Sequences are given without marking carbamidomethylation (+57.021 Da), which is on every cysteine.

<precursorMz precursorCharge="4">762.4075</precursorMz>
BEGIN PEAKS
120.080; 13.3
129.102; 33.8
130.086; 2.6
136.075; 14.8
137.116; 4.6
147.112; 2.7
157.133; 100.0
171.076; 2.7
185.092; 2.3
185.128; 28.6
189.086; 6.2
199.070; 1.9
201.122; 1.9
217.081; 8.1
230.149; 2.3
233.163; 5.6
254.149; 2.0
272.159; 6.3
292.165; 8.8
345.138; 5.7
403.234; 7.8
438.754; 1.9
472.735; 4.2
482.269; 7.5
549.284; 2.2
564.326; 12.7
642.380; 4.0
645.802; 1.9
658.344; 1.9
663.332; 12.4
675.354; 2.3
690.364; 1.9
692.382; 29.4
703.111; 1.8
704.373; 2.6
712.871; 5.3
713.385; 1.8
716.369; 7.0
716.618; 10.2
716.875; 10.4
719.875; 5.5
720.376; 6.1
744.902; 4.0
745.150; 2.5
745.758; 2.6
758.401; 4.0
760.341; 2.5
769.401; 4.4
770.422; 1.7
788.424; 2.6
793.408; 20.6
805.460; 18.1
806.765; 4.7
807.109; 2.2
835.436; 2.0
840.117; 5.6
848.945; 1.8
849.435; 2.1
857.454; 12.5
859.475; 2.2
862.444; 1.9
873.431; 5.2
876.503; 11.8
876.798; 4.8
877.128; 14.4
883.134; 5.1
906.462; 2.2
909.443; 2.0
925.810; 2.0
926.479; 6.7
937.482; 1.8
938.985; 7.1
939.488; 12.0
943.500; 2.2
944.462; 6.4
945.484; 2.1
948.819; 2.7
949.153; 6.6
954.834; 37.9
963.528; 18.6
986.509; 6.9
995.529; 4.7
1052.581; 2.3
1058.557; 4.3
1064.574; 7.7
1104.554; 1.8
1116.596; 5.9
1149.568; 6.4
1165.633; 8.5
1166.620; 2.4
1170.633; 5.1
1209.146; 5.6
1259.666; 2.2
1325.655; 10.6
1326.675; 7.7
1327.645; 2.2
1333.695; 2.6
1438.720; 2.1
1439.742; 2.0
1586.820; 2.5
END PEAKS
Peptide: AISEQTGKELLYKFICTTSAIQNRFK
Match probability: 0.99
Other candidates: -
PTMs: only the fixed ones | Formula: C136H220N36O41S | Calculated monoisotopic mass: 3045.5957 Da | Error: +1.7 ppm | Matched intensity: 77% | Protein match: ATP-citrate synthase (ACLY, P53396) | Species: Homo sapiens
Peak identities:
* 120.08 = Imm-F
* 129.10 = y1-H2O+
* 130.09 = y1-NH3+
* 136.08 = Imm-Y
* 147.11 = y1+
* 157.13 = a2+
* 171.08 = int TS-H2O
* 185.13 = b2+
* 189.09 = int TS
* 199.07 = int SE-H2O
* 201.12 = int IS
* 217.08 = int SE
* 254.15 = b3-H2O+
* 272.16 = b3+
* 292.17 = int YK
* 345.14 = int SEQ
* 403.23 = y6++
* 438.75 = y7++
* 472.74 = b9++
* 482.27 = y8++
* 549.28 = int KFIC
* 564.33 = y4+
* 658.34 = b12-H2O++
* 663.33 = y11++
* 675.35 = y5-NH3+
* 692.38 = y5+
* 716.37 = y24++++
* 716.62 = y24++++ 13C
* 719.88 = y12++
* 720.38 = y12++ 13C
* 793.41 = y13++
* 805.46 = y6+
* 840.12 = y21+++
* 848.95 = y14-NH3++
* 857.45 = y14++
* 859.48 = y7-NH3+
* 876.50 = y7+
* 925.81 = y23+++
* 938.99 = y15++
* 939.49 = y15++ 13C
* 944.46 = b9+
* 954.83 = y24+++
* 963.53 = y8+
* 986.51 = y16-H2O++
* 995.53 = y16++
* 1064.57 = y9+
* 1116.60 = y18++
* 1165.63 = y10+
* 1170.63 = b11+
* 1209.15 = y20++
* 1259.67 = y21++
* 1325.66 = y11+
* 1333.70 = b12+
* 1438.72 = y12+

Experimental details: Taxonomy: Homo sapiens. Experimental condition: material: primary proximal tubular epithelial cells; method: SILAC spike-in (heavy reference), Q Exactive. Fragmentation technique: HCD.